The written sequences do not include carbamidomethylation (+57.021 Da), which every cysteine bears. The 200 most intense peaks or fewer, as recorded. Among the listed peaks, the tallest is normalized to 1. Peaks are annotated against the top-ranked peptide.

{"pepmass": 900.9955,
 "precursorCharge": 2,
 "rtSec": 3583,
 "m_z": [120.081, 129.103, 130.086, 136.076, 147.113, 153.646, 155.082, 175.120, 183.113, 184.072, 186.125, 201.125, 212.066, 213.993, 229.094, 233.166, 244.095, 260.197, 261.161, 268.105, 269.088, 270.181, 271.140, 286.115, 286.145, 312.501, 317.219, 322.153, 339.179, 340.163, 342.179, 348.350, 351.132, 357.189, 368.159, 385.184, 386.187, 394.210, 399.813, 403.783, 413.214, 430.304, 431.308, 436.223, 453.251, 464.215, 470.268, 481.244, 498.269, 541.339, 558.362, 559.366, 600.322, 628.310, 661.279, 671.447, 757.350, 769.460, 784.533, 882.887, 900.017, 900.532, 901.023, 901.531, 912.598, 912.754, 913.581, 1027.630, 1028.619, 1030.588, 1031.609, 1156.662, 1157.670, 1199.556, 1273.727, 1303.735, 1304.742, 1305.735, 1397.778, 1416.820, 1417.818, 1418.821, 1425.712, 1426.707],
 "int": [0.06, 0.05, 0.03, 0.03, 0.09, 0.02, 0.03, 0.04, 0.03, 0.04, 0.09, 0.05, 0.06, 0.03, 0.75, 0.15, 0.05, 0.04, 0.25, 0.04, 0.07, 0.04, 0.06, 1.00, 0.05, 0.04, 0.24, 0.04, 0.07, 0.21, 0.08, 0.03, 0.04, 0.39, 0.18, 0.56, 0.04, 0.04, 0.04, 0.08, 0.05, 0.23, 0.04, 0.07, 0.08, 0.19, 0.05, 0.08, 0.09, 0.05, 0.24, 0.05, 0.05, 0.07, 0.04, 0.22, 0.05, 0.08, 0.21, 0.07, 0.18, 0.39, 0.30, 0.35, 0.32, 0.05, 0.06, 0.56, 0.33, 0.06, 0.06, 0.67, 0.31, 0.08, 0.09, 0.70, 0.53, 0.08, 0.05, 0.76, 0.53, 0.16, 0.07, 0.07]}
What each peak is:
- 147.11: y_1
- 260.20: y_2
- 317.22: y_3
- 430.30: y_4
- 558.36: y_5
- 671.45: y_6
- 784.53: y_7
- 912.60: y_8
- 1156.66: y_10
- 1303.74: y_11
- 1416.82: y_12
- 229.09: b_2
- 286.12: b_3
- 385.18: b_4
- 498.27: b_5
- 129.10: y_1-H2O
- 130.09: y_1-NH3
- 541.34: y_5-NH3
- 212.07: b_2-NH3
- 268.11: b_3-H2O
- 269.09: b_3-NH3
- 368.16: b_4-NH3
- 481.24: b_5-NH3
- 628.31: b_6-NH3
- 757.35: b_7-NH3
- 357.19: a_4
- 233.17: internal LF-CO
- 244.10: internal N(+0.98)Q
- 261.16: internal LF
- 270.18: internal GVL
- 271.14: internal NGV
- 120.08: imm(F)
- 386.19: b_4+i
- 431.31: y_4+i
- 559.37: y_5+i
- 1157.67: y_10+i
- 1304.74: y_11+i
- 1305.74: y_11+2i
- 1417.82: y_12+i
- 1418.82: y_12+2i
Possible identities:
1. NNGVLFEN(+0.98)QLLQIGLK	medium
2. NNGVLFENQ(+0.98)LLQIGLK	very low
Source protein: AP-2 complex subunit alpha-2 (AP2A2, O94973)

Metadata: Sample origin: Homo sapiens. Proteins were cut into peptides with trypsin. Fragmented by HCD.